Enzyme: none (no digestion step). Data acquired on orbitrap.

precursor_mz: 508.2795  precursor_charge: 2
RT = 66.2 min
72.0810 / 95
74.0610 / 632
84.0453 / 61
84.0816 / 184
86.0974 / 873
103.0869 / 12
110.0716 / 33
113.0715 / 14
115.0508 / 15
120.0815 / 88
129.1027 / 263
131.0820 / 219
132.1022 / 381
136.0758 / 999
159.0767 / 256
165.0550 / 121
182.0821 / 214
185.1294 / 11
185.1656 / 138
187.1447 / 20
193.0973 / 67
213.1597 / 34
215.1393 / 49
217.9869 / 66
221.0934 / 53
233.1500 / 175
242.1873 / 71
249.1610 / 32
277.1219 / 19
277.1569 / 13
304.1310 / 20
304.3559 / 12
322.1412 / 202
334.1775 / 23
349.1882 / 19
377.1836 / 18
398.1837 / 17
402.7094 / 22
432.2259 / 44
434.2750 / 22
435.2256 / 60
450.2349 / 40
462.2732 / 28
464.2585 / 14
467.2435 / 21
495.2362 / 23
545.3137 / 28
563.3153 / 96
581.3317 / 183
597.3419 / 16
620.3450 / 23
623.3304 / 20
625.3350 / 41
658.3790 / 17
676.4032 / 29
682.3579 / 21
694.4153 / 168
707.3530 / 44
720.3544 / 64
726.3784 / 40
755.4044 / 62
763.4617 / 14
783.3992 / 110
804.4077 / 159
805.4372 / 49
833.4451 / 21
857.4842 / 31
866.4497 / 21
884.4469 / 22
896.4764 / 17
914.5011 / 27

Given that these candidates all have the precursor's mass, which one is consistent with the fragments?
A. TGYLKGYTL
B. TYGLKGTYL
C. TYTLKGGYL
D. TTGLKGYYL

TGYLKGYTL, option A.

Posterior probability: 99%
Identified fragments: 74.0610 (a1+), 84.0816 (imm(K-NH3)), 86.0974 (imm(L/I)), 131.0820 (a2+), 132.1022 (y1+), 136.0758 (imm(Y)), 159.0767 (b2+), 193.0973 (int. GY-CO), 215.1393 (y2-H2O+), 221.0934 (int. GY), 233.1500 (y2+), 242.1873 (int. LK), 249.1610 (int. YL-CO), 277.1569 (int. YL), 304.1310 (b3-H2O+), 322.1412 (b3+), 334.1775 (int. GYL), 349.1882 (int. KGY), 435.2256 (b4+), 450.2349 (int. KGYT), 462.2732 (int. GYLK), 545.3137 (b5-H2O+), 563.3153 (b5+), 581.3317 (y5+), 620.3450 (b6+), 676.4032 (y6-H2O+), 694.4153 (y6+), 783.3992 (b7+), 857.4842 (y7+), 866.4497 (b8-H2O+), 884.4469 (b8+), 914.5011 (y8+)